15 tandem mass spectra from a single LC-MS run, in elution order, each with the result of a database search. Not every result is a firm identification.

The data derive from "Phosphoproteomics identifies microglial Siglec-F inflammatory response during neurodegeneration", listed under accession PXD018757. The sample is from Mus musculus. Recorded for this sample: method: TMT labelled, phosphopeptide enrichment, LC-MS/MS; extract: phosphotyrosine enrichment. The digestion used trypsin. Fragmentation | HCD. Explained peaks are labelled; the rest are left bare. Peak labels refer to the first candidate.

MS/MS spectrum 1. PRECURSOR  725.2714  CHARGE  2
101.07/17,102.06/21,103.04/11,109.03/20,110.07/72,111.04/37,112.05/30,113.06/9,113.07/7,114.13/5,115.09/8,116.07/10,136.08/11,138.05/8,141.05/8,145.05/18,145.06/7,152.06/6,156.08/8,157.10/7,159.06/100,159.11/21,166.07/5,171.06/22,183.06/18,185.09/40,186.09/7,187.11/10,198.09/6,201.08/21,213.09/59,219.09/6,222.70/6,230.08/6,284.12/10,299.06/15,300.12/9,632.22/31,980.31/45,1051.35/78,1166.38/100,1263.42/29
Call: no confident match

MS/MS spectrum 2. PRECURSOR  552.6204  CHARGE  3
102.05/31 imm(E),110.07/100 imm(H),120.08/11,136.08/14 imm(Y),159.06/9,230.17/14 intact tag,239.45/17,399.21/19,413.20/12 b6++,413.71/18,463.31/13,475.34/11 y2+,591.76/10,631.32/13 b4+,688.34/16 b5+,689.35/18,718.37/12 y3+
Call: [+229.1629]-GSQEGHIY[+79.9663]VK[+229.1629]
Probability correct: 0.99
Molecular formula: C65[13C]8H117N16[15N]2O23P
Precursor error: -5.5 ppm
Explained intensity: 66%

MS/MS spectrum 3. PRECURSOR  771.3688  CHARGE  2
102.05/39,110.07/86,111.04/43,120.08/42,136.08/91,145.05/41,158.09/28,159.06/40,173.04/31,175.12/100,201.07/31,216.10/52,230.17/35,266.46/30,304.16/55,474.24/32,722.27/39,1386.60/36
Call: no peptide assigned

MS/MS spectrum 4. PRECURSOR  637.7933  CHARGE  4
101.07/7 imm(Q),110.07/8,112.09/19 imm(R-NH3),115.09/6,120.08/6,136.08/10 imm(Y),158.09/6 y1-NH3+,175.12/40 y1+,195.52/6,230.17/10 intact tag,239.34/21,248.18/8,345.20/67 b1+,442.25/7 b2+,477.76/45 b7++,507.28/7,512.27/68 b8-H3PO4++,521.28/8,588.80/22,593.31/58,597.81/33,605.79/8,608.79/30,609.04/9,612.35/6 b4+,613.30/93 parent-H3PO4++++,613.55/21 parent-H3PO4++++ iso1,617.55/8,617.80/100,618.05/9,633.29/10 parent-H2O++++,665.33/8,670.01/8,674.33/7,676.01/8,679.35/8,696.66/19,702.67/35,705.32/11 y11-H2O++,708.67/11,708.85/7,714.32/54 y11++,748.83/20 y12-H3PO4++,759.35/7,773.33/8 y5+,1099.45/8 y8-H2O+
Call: [+229.1629]-DPLGARDS[+79.9663]PGRESQY[+79.9663]QNLR
Probability correct: 0.85
Molecular formula: C97[13C]4H165N32[15N]O40P2
Precursor error: -1.2 ppm
Explained intensity: 52%

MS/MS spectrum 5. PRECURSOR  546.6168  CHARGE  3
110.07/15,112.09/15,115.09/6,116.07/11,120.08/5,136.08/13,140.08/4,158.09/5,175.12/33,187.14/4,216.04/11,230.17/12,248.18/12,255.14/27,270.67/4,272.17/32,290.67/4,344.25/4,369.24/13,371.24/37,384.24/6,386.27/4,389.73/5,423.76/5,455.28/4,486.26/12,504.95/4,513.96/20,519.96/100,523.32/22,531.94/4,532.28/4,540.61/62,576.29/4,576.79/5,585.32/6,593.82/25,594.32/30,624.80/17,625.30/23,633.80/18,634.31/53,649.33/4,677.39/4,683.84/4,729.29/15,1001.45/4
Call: unidentified

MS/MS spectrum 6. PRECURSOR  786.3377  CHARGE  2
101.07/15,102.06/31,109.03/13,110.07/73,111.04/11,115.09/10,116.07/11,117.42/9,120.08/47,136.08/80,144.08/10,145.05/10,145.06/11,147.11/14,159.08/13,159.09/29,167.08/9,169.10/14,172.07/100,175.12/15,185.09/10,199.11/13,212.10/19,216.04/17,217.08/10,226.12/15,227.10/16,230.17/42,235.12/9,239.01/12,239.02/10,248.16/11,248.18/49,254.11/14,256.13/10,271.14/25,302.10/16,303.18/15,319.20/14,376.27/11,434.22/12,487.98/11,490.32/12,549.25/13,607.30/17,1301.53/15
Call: no peptide assigned

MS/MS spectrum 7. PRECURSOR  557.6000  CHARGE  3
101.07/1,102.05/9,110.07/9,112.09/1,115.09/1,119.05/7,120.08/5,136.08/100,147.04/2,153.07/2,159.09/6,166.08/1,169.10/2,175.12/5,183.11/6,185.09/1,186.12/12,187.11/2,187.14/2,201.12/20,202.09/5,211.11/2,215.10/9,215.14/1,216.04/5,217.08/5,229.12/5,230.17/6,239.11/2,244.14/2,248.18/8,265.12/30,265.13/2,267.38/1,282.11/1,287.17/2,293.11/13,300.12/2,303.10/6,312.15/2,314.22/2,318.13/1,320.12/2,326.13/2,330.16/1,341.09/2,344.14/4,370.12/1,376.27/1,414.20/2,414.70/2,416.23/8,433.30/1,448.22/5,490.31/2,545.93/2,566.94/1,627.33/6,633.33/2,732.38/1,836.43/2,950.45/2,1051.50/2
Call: not identified

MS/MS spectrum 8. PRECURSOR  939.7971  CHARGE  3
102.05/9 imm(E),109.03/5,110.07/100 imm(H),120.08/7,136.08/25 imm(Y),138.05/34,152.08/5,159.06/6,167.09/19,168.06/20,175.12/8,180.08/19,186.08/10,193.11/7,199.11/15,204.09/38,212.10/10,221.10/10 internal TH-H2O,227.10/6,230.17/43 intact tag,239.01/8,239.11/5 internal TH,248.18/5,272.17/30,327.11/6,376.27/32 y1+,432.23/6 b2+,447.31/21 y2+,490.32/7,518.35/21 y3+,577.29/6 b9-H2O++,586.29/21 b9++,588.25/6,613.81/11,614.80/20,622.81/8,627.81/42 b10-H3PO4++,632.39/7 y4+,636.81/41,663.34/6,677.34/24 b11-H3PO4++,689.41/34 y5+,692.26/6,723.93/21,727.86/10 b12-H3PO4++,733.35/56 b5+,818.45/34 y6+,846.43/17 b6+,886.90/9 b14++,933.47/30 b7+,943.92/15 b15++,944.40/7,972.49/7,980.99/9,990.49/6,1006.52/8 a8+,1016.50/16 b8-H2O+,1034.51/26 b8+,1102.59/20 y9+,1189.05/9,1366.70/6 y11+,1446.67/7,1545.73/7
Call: [+229.1629]-SDVSDISTHT[+79.9663]VTYGNIEGNAAK[+229.1629]
Probability correct: 0.65
Runners-up: [+229.1629]-SDVSDISTHTVTY[+79.9663]GNIEGNAAK[+229.1629] (0.30)

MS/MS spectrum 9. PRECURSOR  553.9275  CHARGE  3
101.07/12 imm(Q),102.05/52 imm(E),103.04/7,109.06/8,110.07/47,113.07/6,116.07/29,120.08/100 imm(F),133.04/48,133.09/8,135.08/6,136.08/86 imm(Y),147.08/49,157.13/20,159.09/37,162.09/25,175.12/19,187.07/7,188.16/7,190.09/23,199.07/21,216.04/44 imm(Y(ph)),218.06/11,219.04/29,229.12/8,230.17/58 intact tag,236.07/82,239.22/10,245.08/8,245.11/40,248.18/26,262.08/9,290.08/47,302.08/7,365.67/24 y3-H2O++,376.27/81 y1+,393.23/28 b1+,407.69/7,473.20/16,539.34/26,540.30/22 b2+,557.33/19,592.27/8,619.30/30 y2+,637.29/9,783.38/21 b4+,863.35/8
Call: [+229.1629]-YFQDEEY[+79.9663]K[+229.1629]
Probability correct: 0.98
Molecular formula: C68[13C]8H109N12[15N]2O25P
Precursor error: -1.7 ppm
Explained intensity: 43%

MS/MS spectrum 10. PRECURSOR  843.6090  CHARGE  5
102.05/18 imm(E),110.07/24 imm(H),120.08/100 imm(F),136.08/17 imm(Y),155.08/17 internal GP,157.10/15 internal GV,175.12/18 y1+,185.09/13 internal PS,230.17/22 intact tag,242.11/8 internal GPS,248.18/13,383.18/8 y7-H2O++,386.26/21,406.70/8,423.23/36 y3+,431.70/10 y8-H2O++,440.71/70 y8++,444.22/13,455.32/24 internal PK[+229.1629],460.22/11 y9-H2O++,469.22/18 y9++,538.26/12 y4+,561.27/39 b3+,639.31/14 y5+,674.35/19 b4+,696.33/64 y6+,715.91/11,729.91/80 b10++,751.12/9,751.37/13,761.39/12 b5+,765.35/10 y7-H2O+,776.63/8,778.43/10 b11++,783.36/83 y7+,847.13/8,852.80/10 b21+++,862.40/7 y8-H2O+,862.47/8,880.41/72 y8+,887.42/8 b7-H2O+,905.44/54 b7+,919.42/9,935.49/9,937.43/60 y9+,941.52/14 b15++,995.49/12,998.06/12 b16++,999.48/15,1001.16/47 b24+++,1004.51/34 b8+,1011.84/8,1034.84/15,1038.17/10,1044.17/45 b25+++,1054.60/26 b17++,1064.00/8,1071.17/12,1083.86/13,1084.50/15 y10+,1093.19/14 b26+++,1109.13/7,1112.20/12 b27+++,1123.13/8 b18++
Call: [+229.1629]-SEDLSSGVPK[+229.1629]PPAASILHSHSY[+79.9663]SDEFGPSGTDFTR
Probability correct: 0.85
Runners-up: [+229.1629]-SEDLSSGVPK[+229.1629]PPAASILHSHS[+79.9663]YSDEFGPSGTDFTR (0.05); [+229.1629]-SEDLSSGVPK[+229.1629]PPAASILHSHSYS[+79.9663]DEFGPSGTDFTR (0.05)
Molecular formula: C176[13C]8H280N45[15N]2O64P
Precursor error: +0.9 ppm
Explained intensity: 84%

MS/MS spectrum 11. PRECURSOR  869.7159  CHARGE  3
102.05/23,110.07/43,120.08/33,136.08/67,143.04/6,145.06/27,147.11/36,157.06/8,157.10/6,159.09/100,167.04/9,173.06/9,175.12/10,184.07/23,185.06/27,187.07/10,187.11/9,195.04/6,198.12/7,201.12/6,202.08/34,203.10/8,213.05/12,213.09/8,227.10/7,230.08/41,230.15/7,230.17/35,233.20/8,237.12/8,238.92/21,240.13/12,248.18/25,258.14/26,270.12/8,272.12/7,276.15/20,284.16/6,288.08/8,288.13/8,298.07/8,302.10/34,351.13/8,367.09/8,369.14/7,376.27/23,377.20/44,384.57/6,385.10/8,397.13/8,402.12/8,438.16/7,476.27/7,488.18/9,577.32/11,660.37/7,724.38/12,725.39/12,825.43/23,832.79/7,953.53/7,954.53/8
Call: unassigned

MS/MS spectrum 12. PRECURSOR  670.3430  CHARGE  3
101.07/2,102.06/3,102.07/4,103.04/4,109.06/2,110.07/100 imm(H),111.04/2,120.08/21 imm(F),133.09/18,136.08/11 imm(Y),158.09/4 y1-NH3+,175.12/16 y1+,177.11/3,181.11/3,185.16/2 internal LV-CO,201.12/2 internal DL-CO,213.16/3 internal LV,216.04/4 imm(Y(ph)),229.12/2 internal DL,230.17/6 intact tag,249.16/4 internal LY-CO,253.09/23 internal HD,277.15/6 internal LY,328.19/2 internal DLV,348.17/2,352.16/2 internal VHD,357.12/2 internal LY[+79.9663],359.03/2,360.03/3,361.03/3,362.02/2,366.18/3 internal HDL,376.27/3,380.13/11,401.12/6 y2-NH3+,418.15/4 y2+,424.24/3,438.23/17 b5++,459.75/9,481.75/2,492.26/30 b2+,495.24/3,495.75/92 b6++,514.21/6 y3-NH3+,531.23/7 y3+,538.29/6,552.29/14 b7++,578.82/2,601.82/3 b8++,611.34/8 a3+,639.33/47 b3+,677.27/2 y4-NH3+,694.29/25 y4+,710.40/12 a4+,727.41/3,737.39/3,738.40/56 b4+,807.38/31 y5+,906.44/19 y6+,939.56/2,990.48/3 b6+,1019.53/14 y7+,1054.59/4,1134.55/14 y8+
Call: [+229.1629]-FDFVHDLVLYLY[+79.9663]R
Probability correct: 0.99
Molecular formula: C92[13C]4H139N19[15N]O25P
Precursor error: +0.5 ppm
Explained intensity: 86%

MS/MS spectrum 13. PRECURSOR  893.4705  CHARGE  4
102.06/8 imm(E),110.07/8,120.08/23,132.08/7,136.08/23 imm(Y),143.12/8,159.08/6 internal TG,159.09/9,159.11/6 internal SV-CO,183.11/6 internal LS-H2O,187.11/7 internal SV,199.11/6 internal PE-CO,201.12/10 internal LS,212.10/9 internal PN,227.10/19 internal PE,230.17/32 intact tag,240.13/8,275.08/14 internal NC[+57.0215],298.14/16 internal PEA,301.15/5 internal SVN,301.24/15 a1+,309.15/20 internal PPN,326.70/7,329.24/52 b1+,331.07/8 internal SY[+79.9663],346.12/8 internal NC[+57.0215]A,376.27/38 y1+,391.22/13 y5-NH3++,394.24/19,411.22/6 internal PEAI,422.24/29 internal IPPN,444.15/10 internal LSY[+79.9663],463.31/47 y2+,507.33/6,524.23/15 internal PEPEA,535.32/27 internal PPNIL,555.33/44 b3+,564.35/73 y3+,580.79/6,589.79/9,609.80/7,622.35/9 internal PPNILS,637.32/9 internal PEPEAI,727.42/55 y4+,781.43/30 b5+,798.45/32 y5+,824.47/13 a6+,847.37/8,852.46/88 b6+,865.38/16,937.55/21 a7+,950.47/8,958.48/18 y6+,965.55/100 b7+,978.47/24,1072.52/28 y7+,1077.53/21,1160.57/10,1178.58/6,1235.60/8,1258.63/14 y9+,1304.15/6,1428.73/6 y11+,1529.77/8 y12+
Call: [+229.1629]-VPEPEAIPPNILSY[+79.9663]LVTGISVNC[+57.0215]AYTSK[+229.1629]
Probability correct: 0.65
Runners-up: [+229.1629]-VPEPEAIPPNILS[+79.9663]YLVTGISVNC[+57.0215]AYTSK[+229.1629] (0.30)

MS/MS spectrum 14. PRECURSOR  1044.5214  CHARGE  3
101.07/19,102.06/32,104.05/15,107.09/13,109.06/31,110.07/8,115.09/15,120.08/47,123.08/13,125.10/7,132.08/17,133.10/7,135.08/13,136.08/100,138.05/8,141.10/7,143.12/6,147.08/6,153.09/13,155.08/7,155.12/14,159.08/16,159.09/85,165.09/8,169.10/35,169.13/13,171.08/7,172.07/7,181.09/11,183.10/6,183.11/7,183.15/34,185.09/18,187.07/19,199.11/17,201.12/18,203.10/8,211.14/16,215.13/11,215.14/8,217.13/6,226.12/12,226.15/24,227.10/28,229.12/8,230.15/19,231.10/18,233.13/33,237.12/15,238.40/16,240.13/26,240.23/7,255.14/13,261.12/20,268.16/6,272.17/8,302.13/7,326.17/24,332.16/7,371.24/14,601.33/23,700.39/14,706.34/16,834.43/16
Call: no peptide assigned

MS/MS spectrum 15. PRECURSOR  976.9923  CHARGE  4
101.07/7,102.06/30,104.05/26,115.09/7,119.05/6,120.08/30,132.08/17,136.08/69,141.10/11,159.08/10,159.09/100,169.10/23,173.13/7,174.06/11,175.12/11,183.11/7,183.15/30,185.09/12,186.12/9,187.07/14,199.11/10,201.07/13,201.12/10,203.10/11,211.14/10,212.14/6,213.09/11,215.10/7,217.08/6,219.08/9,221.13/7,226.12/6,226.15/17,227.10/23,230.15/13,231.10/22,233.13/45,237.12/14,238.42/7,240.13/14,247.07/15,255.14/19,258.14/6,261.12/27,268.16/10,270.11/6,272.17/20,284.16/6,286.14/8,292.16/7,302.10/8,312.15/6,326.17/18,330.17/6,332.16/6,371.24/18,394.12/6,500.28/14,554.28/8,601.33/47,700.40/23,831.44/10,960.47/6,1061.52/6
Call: unassigned